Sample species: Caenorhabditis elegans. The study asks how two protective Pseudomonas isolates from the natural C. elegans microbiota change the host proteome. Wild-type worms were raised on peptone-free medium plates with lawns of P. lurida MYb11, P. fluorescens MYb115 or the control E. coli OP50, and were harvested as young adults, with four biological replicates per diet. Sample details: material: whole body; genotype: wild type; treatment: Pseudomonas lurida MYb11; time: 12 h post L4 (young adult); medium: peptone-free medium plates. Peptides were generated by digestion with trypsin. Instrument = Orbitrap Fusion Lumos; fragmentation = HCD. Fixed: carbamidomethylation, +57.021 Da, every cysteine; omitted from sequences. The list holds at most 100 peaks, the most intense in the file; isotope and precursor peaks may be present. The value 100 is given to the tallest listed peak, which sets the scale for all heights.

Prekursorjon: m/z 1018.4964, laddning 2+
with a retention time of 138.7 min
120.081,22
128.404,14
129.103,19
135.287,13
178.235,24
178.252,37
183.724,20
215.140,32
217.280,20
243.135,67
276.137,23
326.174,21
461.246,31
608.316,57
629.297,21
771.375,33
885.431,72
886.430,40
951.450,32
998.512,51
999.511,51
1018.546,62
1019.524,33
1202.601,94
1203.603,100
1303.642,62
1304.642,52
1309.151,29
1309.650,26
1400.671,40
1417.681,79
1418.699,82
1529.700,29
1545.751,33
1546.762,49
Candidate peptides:
1) LETFQNTGFINYFGTQR (99%)
Mods: none
Formula: C93H134N24O28
Precursor error: -0.8 ppm
Matched intensity: 69%
Bonds covered: 10 of 16
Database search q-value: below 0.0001
Organism: Caenorhabditis elegans
Neutral mass: 2034.978 Da
Residues whose order the peaks leave open: L1-E2, T3-F4, G8-F9, G14-R17
Interpreted peaks:
mz,ion
1203.603,y10 iso1
1202.601,y10
1417.681,y12
885.431,y7
243.135,b2
1303.642,y11
608.316,y5
1304.642,y11 iso1
999.511,y8 iso1
998.512,y8
1546.762,y13 iso1
1400.671,y12-NH3
886.430,y7 iso1
1545.751,y13
771.375,y6
215.140,a2
461.246,y4
276.137,internal-FQ
120.081,imm(F)
326.174,b3-H2O